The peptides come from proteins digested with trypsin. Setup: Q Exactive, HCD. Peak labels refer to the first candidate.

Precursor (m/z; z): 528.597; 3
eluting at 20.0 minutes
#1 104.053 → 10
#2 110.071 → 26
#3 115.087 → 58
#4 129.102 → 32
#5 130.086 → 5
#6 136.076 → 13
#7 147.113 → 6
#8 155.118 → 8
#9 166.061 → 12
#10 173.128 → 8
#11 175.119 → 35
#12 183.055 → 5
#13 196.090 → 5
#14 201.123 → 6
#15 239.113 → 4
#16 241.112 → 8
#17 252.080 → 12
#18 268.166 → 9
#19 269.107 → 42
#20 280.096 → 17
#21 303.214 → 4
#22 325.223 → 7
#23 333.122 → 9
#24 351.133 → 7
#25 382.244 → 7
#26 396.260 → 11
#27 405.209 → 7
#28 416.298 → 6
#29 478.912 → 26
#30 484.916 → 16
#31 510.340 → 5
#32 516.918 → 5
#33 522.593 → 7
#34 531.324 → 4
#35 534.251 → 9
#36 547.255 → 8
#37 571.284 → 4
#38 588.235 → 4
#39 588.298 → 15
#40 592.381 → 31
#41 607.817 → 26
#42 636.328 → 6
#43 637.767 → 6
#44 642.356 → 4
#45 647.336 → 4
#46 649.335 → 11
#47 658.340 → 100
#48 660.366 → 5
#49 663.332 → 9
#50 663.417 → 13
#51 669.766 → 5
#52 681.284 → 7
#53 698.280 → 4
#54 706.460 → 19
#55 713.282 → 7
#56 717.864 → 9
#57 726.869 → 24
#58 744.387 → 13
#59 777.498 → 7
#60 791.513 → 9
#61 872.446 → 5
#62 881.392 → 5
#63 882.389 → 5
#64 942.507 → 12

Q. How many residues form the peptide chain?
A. Its length is 12 residues.

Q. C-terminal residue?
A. Arginine (R).

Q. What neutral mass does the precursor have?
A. 1582.769 Da, calculated as (m/z − 1.00728) × 3.

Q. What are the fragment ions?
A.
175.119,y1+ +R
405.209,y3+ +TE
534.251,y4+ +E
647.336,y5+ +I
744.387,y6+ +P
872.446,y7+ +Q
607.817,y9++ +WR
658.340,y10++ +T
726.869,y11++ +H
484.916,y11+++
269.107,b2+ +MH
649.335,y10-H2O++
717.864,y11-H2O++
241.112,a2+
522.593,precursor-H2O+++
239.113,HT internal
104.053,Imm-M
110.071,Imm-H

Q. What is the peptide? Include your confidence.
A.
  MHTWRQPIETER (prob. 0.99)